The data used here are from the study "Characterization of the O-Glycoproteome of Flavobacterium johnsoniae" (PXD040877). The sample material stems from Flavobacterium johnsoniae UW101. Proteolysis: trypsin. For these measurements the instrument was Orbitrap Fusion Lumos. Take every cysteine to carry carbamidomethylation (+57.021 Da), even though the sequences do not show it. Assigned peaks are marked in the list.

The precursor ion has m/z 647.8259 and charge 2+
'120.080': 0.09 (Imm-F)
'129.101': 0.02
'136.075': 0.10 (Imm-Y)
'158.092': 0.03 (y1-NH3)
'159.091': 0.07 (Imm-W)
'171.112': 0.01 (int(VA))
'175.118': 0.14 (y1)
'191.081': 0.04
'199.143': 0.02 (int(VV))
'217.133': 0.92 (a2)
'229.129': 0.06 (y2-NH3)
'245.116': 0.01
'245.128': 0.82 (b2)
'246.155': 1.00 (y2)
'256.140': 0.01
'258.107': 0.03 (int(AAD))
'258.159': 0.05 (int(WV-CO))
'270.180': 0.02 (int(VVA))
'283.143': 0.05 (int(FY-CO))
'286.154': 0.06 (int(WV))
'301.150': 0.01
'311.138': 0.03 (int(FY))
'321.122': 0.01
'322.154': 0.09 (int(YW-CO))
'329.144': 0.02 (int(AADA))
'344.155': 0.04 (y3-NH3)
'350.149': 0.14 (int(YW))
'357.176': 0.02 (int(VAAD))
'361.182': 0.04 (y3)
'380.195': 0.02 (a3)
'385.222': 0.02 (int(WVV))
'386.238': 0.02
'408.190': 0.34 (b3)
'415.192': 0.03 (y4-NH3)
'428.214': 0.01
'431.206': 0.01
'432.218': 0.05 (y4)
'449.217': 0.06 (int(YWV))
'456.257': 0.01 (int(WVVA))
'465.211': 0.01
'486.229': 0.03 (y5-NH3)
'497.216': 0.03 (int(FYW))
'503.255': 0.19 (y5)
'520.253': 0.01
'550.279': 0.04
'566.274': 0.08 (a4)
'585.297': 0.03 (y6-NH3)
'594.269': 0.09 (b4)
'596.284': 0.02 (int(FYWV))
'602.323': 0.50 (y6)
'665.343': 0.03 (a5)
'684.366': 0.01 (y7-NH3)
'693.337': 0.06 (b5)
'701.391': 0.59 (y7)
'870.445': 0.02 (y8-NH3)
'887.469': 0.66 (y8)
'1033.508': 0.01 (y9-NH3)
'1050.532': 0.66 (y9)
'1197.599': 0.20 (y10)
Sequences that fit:
#1 PFYWVVAADAR [0.99]
Calculated mass: 1293.6506 Da | Error: -10.3 ppm | Share of listed intensity explained: 97% | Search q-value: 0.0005 | Protein's organism: Flavobacterium johnsoniae | Precursor neutral mass: 1293.637 Da | Order not fixed by the main ion series: none